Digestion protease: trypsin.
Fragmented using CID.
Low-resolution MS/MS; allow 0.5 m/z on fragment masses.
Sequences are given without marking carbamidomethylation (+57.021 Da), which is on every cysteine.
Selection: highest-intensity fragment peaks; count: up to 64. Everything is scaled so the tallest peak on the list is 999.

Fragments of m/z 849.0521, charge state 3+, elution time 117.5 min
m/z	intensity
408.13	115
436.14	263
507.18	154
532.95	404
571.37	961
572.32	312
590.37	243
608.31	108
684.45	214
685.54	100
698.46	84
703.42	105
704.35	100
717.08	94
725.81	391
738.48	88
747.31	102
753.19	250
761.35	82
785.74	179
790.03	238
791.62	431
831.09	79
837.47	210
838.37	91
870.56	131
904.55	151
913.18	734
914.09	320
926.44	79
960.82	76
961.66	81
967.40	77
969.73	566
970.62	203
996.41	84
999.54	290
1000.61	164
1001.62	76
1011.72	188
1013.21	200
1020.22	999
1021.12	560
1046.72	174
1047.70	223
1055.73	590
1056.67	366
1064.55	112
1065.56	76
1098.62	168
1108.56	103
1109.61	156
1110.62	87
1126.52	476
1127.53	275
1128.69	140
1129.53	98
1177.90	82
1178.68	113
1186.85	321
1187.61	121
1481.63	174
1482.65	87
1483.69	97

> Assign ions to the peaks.
408.13: a3; 436.14: b3; 507.18: b4; 532.95: y9^2; 590.37: y10^2 or b5-H2O; 608.31: b5 or y5-NH3; 725.81: y12^2; 738.48: y6; 753.19: y19^3; 790.03: y13^2 or b13^2; 791.62: y20^3; 904.55: b15^2; 913.18: y15^2; 969.73: y16^2; 1020.22: y17^2; 1055.73: y18^2; 1064.55: y9; 1065.56: y9 13C; 1186.85: y20^2; 1481.63: b12; 1482.65: b12 13C

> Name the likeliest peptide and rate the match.
[Acetyl]-MDFATLDMENRDPNDINNHLK (prob. 99%)